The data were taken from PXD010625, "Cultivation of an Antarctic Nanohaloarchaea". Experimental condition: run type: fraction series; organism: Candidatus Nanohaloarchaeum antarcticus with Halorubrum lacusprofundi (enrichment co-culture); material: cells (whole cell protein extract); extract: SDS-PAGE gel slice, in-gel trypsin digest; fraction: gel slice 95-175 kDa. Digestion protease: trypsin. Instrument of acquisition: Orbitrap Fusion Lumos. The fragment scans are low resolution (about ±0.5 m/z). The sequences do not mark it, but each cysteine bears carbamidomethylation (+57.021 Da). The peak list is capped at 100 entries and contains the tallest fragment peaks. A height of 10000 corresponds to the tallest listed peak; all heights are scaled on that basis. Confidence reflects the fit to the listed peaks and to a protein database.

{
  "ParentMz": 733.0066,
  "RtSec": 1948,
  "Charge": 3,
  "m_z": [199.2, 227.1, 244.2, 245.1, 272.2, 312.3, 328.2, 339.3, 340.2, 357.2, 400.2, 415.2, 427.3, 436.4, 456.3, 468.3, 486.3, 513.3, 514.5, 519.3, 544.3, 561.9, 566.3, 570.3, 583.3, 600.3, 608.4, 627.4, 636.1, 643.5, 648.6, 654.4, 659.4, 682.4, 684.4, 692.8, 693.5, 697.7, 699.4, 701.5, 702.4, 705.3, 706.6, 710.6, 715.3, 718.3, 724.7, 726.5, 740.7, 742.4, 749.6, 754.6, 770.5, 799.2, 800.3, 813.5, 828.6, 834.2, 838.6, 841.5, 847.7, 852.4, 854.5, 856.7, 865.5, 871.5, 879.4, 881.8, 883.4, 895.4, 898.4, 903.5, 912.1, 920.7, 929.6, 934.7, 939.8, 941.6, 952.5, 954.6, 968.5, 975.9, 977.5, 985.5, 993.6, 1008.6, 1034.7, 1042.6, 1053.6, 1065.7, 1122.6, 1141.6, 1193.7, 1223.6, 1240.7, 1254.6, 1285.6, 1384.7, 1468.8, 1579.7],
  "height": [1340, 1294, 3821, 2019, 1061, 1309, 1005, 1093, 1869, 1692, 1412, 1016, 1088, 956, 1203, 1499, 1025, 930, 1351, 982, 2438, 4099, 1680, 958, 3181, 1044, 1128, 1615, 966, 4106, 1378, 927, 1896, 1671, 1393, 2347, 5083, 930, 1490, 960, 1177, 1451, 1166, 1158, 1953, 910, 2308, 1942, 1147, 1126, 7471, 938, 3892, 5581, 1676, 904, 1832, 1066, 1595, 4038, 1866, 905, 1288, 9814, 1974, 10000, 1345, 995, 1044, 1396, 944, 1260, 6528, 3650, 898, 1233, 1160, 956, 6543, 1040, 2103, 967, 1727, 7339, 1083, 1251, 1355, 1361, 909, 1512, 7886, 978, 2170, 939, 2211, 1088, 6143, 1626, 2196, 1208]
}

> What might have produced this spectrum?
EDLQDVLVYHNPDDGNEPK (high)

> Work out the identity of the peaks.
244.2 -> y2; 544.3 -> y5; 659.4 -> y6; 871.5 -> y8; 436.4 -> y8²⁺; 985.5 -> y9; 1122.6 -> y10; 561.9 -> y10²⁺; 1285.6 -> y11; 643.5 -> y11²⁺; 1384.7 -> y12; 692.8 -> y12²⁺; 749.6 -> y13²⁺; 799.2 -> y14²⁺; 856.7 -> y15²⁺; 920.7 -> y16²⁺; 1034.7 -> y18²⁺; 486.3 -> b4; 813.5 -> b7; 1579.7 -> y14-NH3; 340.2 -> b3-H2O; 583.3 -> b5-H2O; 895.4 -> b8-NH3; 227.1 -> b2-H2O or y2-NH3

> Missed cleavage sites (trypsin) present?
None were missed.

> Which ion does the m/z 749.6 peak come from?
Ion: y13²⁺. m/z: 749.6. Corresponds to the last 13 residues (LVYHNPDDGNEPK), charge 2+.

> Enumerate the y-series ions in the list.
y2, y5, y6, y8, y9, y10, y11, y12, y13, y14, y15, y16 and y18.